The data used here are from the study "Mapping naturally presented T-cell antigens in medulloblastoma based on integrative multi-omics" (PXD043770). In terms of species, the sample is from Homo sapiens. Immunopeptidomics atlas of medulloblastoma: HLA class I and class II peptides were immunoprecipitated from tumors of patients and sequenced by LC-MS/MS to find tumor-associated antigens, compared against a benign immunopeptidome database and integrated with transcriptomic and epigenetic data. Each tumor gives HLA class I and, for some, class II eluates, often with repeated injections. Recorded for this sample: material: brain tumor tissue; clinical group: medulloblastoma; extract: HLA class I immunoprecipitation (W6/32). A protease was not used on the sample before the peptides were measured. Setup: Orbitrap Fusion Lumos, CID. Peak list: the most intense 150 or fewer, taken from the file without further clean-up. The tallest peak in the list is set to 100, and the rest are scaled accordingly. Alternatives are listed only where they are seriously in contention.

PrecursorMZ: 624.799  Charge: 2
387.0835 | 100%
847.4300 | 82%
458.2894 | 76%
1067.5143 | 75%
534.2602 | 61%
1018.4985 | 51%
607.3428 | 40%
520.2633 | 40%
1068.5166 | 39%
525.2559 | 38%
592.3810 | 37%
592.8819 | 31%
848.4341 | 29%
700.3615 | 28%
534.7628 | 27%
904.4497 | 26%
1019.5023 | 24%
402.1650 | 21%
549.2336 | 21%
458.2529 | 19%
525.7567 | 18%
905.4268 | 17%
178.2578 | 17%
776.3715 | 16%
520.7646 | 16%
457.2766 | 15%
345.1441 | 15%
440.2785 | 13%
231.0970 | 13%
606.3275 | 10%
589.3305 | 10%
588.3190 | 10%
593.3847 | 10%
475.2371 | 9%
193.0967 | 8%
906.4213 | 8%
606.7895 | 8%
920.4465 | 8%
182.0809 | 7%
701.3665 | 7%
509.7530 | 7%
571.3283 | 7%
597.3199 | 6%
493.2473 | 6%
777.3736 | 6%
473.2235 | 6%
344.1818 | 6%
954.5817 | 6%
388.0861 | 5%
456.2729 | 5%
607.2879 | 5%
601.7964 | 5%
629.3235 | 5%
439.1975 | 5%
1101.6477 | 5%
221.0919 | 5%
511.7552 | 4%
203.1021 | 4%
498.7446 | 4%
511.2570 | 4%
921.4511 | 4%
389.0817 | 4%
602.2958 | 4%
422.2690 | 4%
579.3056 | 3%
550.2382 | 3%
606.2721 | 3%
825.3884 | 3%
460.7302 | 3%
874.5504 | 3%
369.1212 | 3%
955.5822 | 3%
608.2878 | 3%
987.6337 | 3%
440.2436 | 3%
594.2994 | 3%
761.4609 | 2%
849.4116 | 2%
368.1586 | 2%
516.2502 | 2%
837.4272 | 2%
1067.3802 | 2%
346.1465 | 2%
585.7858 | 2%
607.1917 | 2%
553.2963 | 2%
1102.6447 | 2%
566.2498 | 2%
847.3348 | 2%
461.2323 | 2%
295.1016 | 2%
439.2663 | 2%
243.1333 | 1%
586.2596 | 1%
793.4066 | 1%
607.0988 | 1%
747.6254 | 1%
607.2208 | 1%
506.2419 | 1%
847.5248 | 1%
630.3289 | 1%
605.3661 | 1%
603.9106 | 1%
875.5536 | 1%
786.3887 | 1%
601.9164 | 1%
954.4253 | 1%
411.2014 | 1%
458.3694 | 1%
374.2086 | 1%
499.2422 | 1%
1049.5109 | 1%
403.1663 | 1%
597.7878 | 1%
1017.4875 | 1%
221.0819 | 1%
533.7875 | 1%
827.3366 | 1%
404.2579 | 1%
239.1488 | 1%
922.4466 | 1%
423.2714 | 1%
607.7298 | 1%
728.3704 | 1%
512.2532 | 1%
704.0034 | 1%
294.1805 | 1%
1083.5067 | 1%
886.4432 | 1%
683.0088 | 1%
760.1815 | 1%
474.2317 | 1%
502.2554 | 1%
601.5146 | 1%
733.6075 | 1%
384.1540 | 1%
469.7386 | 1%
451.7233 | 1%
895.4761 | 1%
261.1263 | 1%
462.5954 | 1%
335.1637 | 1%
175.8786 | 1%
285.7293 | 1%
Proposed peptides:
  TELERAFGYY: 0.99
PTMs: none; Chemical formula: C58H81N13O18; Monoisotopic mass: 1247.5823 Da; Cleavages seen: 8 of 9; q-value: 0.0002; Order taken from the database: T1-E2
Matched peaks:
- y1, 182.08
- y2, 345.14
- y3, 402.17
- y4, 549.23
- y6, 776.37
- y8, 1018.50
- y8^2, 509.75
- b2, 231.10
- b3, 344.18
- b4, 473.22
- b5, 629.32
- b6, 700.36
- b7, 847.43
- b8, 904.45
- b9, 1067.51
- b9^2, 534.26
- y3-H2O, 384.15
- b8-H2O, 886.44
- b9-H2O, 1049.51
- b9-H2O^2, 525.26
- a2, 203.10
- int. GY-CO, 193.10
- int. GY, 221.09
- int. EL, 243.13
- int. FGY, 368.16
- int. AFGY, 439.20
- y2+i, 346.15
- y3+i, 403.17
- b9-H2O^2+i, 525.76
- b9^2+i, 534.76
- y4+i, 550.24
- b5+i, 630.33
- b6+i, 701.37
- y6+i, 777.37
- b7+i, 848.43
- y8+i, 1019.50
- b9+i, 1068.52